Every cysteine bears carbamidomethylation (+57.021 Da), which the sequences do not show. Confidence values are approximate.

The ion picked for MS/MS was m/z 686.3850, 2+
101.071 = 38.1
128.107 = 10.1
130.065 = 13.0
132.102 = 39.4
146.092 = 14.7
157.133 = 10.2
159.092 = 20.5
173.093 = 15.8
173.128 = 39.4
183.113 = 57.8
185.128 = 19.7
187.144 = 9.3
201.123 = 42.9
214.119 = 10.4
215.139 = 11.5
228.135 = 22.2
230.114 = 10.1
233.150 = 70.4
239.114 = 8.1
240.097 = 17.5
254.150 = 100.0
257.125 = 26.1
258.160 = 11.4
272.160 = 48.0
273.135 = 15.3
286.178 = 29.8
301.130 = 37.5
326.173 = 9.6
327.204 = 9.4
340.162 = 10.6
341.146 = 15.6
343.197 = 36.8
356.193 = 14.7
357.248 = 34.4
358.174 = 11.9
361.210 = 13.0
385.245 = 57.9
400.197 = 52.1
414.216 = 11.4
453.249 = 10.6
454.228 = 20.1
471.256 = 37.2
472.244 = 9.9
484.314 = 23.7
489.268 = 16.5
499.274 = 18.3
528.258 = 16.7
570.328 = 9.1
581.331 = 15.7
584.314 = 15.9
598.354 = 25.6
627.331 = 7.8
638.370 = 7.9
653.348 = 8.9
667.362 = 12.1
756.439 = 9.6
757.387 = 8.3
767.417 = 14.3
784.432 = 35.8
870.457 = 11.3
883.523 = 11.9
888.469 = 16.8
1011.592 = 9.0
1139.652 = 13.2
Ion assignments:
  132.102 y1
  233.150 y2
  361.210 y3
  489.268 y4
  201.123 b2
  272.160 b3
  385.245 b4
  484.314 b5
  598.354 b6
  784.432 b7
  215.139 y2-H2O
  343.197 y3-H2O
  471.256 y4-H2O
  472.244 y4-NH3
  570.328 y5-H2O
  757.387 y6-NH3
  870.457 y7-H2O
  183.113 b2-H2O
  254.150 b3-H2O
  581.331 b6-NH3
  767.417 b7-NH3
  173.128 a2
  357.248 a4
  756.439 a7
  157.133 internal AL-CO
  173.093 internal TA
  185.128 internal AL
  214.119 internal VN
  228.135 internal VQ
  230.114 internal QT
  257.125 internal QQ
  273.135 internal NW-CO
  286.178 internal TAL
  301.130 internal NW
  327.204 internal LVN
  340.162 internal QQT-H2O
  356.193 internal VQQ
  358.174 internal QQT
  400.197 internal VNW
  414.216 internal WVQ
  528.258 internal NWVQ
  101.071 imm Q
  159.092 imm W
Matches:
1. VTALVNWVQQTL (confident)
Mods: none | Monoisotopic mass: 1370.7558 Da | Mass error: -0.3 ppm | Share of listed intensity explained: 81% | Species: Bos taurus | Observed mass: 1370.755 Da | Order not fixed by the main ion series: V1-T2

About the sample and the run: The sample originates from Homo sapiens. The sample: strain: HEK293T; material: cells, anti-FLAG immunoprecipitate (DVL3 gel band); genotype: FLAG-DVL3 overexpression; treatment: CK2α co-expression; extract: unenriched digest. Digestion protease: trypsin. Which instrument and fragmentation? LTQ Orbitrap Elite and HCD.